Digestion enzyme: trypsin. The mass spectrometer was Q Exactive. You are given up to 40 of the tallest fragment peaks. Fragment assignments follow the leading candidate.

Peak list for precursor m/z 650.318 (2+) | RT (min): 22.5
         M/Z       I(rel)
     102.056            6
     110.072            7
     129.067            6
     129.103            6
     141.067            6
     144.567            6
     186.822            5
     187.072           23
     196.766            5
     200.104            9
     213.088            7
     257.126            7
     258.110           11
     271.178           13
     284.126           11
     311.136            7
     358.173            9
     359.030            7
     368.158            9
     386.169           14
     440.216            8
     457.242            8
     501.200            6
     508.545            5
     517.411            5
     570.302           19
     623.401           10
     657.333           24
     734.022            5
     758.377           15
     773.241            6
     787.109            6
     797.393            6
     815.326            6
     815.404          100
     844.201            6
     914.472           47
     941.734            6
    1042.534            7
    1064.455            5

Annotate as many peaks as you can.
mz,ion
570.302,y_6
657.333,y_7 +S
758.377,y_8 +T
815.404,y_9 +G
914.472,y_10 +V
1042.534,y_12 +GA
187.072,b_2 +GE
258.110,b_3 +A
386.169,b_5 +GA
797.393,y_9-H2O
368.158,b_5-H2O
358.173,a_5
129.067,internal-AG
200.104,internal-AGA
102.056,E immonium

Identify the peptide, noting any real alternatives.
GEAGAVGTSGPSGPR, secure

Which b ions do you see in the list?
b2, b3 and b5.

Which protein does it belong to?
Collagen type I alpha 3 chain (COL1A3, E6ZHW3), residues 768 to 782; number of other genes with the same peptide: 4.

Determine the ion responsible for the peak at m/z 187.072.
Identity of m/z 187.072: b_2 - the first 2 residues (GE), charge 1+.

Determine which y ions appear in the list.
y6, y7, y8, y9, y10 and y12.